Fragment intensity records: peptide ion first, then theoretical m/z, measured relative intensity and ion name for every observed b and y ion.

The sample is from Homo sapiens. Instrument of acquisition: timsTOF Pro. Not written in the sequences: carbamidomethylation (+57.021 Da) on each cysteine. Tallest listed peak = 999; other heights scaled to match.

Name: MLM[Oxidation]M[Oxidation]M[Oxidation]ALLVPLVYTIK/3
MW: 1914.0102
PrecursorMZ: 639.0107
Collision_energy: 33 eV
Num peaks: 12
417.2602 158 y(7)++
524.3079 317 y(4)
539.2026 379 b(4)
623.3763 999 y(5)
686.2380 193 b(5)
736.4603 179 y(6)
757.2751 469 b(6)
833.5131 861 y(7)
870.3592 296 b(7)
932.5815 365 y(8)
983.4432 158 b(8)
1045.6656 69 y(9)

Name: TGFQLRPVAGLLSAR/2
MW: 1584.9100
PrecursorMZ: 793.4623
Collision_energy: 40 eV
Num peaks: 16
246.1561 417 y(2)
306.1448 363 b(3)
333.1881 671 y(3)
434.2034 410 b(4)
446.2722 315 y(4)
547.2875 280 b(5)
559.3562 82 y(5)
616.3777 198 y(6)
687.4148 383 y(7)
703.3886 301 b(6)
786.4832 219 y(8)
800.4413 205 b(7)
883.5359 999 y(9)
1027.5684 171 b(10)
1140.6525 370 b(11)
1340.7686 465 b(13)

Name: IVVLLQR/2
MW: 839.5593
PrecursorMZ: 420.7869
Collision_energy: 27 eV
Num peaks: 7
213.1598 174 b(2)
303.1775 49 y(2)
312.2282 168 b(3)
416.2616 210 y(3)
529.3456 217 y(4)
628.4141 999 y(5)
727.4825 337 y(6)